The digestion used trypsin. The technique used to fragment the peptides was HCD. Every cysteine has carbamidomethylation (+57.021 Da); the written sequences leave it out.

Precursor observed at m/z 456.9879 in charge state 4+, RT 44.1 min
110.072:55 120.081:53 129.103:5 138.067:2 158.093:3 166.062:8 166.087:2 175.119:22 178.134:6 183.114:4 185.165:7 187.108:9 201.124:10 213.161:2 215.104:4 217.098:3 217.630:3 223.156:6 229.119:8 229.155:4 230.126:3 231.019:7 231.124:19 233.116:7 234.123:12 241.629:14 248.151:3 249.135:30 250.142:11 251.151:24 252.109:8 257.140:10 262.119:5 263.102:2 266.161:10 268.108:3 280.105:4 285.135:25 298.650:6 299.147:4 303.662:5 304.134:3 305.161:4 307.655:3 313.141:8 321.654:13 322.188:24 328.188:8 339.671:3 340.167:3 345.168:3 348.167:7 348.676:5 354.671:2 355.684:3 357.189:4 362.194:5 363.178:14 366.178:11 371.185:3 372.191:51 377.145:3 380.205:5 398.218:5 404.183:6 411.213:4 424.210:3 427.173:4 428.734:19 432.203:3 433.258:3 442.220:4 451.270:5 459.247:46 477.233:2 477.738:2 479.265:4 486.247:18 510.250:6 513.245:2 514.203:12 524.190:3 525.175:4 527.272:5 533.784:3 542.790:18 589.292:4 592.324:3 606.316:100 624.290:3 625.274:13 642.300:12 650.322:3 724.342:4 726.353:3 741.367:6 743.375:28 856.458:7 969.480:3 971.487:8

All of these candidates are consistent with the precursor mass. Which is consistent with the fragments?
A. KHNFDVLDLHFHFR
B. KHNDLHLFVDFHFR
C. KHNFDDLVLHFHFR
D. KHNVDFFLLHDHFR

A, sequence KHNFDVLDLHFHFR.

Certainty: confident, 99%
Fragment annotation:
175.119 y(1) +R
322.188 y(2) +F
459.247 y(3) +H
230.126 y(3)^2
606.316 y(4) +F
303.662 y(4)^2
743.375 y(5) +H
372.191 y(5)^2
856.458 y(6) +L
428.734 y(6)^2
971.487 y(7) +D
486.247 y(7)^2
542.790 y(8)^2 +L
362.194 y(8)^3
592.324 y(9)^2 +V
266.161 b(2) +KH
380.205 b(3) +N
527.272 b(4) +F
642.300 b(5) +D
321.654 b(5)^2
741.367 b(6) +V
371.185 b(6)^2
969.480 b(8) +LD
158.093 y(1)-NH3
305.161 y(2)-NH3
442.220 y(3)-NH3
589.292 y(4)-NH3
726.353 y(5)-NH3
477.738 y(7)-NH3^2
533.784 y(8)-H2O^2
248.151 b(2)-H2O
249.135 b(2)-NH3
363.178 b(3)-NH3
510.250 b(4)-NH3
624.290 b(5)-H2O
625.274 b(5)-NH3
313.141 b(5)-NH3^2
724.342 b(6)-NH3
185.165 int VL-CO
187.108 int DV-CO
201.124 int LD-CO
213.161 int VL
215.104 int DV
223.156 int LH-CO
229.119 int LD
234.123 int NF-CO
251.151 int LH
252.109 int HN
257.140 int HF-CO
262.119 int NF
263.102 int FD
285.135 int HF
328.188 int DVL
366.178 int DLH
377.145 int NFD
398.218 int LHF
432.203 int FHF
479.265 int LDLH
513.245 int DLHF
514.203 int HNFD
110.072 imm H
120.081 imm F